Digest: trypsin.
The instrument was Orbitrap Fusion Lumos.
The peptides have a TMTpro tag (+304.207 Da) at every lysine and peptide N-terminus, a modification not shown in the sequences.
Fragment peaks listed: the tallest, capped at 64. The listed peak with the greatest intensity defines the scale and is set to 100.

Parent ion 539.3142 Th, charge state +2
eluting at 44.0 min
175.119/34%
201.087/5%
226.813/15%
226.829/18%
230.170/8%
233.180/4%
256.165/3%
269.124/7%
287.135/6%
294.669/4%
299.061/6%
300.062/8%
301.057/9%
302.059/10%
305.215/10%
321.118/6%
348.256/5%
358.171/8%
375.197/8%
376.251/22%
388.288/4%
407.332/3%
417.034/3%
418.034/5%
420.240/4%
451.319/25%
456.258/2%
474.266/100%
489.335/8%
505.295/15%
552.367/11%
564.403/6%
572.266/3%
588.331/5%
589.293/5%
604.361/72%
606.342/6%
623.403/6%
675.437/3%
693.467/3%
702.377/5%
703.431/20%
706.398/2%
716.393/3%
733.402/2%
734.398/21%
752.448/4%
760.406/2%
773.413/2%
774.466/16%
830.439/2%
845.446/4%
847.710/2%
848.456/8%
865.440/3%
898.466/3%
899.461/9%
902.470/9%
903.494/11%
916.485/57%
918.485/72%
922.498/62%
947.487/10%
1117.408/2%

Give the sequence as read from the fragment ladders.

Precursor at m/z 539.3142 and 2+, hence neutral mass 1076.614 Da.

y series, reading in from the C-terminus, initial value water plus a proton (19.018):
y1 175.119: +156.101 = R
y3 375.197: +200.078 = a gap that could be A + E, or C + P
y4 474.266: +99.069 = V
y5 589.293: +115.027 = D
y6 702.377: +113.084 = L/I
End of the y ladder to MH+: 375.24 = A with the terminal +304.21

b fragments, read from the N-terminus, starting with one proton (1.007):
b1 376.251: +375.244 = A with the terminal +304.21
b2 489.335: +113.084 = L/I
b3 604.361: +115.026 = D
b4 703.431: +99.070 = V
b5 774.466: +71.035 = A
Delta (MH+ - H2O - last b): 285.14 = a gap that could be E + R, or V + W

b 774.466 plus y 175.119 differs from the neutral mass plus two protons by 129.04 = E

We match the spectrum to AIDVAER, calculated mass 1076.615 Da. These steps cannot tell L from I.

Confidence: secure
Marked peaks:
y1 +R: 175.119
y3 +AE: 375.197
y4 +V: 474.266
y5 +D: 589.293
y6 +I: 702.377
b1 +A: 376.251
b2 +I: 489.335
b3 +D: 604.361
b4 +V: 703.431
b5 +A: 774.466
y2-NH3: 287.135
y3-NH3: 358.171
y4-H2O: 456.258
y5-NH3: 572.266
a1: 348.256
a4: 675.437
cleaved tag: 305.215
Probably mixed in: AETQMEATK (3+, m/z 539.63): y1 451.319, b2 505.295, y2 552.367, b3 606.342, y3 623.403, b4 734.398, y4 752.448, b5 865.440